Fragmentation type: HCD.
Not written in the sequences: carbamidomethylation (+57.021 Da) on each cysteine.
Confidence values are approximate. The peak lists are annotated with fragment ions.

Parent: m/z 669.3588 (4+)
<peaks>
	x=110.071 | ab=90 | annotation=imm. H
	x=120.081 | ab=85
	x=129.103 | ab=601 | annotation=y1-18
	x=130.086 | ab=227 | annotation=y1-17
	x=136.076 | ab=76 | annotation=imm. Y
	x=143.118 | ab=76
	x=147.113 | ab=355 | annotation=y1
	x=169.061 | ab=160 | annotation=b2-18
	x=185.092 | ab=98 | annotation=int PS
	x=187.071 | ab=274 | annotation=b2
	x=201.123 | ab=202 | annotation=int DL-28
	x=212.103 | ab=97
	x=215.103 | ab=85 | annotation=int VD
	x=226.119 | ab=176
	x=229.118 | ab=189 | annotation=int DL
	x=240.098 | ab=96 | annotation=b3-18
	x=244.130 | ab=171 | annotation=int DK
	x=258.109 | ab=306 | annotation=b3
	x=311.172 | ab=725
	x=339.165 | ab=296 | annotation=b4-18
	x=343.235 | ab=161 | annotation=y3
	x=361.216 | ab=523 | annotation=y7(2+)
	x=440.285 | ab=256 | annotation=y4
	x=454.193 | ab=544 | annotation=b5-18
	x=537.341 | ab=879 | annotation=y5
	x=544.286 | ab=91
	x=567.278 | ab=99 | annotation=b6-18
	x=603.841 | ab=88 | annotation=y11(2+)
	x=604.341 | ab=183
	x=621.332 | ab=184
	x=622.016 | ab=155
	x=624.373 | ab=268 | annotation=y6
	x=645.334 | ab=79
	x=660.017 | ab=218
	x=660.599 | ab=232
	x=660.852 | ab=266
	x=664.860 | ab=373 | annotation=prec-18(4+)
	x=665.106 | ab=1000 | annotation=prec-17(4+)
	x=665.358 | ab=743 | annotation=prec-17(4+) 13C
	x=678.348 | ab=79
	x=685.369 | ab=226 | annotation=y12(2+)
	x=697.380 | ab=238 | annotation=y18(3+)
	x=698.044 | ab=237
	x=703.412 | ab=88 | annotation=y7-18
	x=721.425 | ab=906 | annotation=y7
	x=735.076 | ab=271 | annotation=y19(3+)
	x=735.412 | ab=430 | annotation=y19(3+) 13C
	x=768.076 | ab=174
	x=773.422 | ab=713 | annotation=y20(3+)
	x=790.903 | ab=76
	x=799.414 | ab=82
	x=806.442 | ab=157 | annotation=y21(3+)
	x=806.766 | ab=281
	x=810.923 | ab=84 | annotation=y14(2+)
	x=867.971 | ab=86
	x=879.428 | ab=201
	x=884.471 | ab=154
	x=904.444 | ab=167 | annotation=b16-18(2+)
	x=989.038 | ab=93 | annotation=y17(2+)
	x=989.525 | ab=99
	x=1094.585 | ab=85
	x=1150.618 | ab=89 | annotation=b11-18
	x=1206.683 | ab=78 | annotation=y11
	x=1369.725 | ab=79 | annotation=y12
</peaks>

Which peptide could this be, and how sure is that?
EGAVDLLDKLNHYLEDKPSPPPVK
Certainty: 99%
Lower-ranked matches: -

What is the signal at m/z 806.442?
m/z: 806.442 | Ion: y21(3+) | Description: the last 21 residues (VDLLDKLNHYLEDKPSPPPVK), charge 3+